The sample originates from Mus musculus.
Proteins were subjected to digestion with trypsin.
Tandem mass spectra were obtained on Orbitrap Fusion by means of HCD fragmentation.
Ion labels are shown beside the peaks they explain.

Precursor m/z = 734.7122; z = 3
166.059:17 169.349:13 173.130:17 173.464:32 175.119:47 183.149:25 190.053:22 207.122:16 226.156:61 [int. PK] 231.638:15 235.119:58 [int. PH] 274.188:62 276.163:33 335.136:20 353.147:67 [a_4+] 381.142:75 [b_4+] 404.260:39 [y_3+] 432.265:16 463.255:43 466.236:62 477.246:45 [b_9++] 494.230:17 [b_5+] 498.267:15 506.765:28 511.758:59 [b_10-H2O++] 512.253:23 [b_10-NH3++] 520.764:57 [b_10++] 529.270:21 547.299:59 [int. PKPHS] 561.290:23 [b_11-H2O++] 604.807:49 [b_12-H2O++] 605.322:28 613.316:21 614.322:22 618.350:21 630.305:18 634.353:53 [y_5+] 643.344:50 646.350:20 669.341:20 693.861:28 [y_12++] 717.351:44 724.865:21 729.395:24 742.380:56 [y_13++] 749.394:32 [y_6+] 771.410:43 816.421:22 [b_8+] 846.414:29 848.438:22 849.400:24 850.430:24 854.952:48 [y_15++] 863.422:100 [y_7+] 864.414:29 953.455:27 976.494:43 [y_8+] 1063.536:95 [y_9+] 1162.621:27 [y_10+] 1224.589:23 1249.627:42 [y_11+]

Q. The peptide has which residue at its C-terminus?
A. The residue is lysine (K).

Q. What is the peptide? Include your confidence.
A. (-17.03)-QDGPLPKPHSVSLNDTETRK (99%)

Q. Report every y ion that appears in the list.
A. y3, y5, y6, y7, y8, y9, y10, y11, y12, y13 and y15.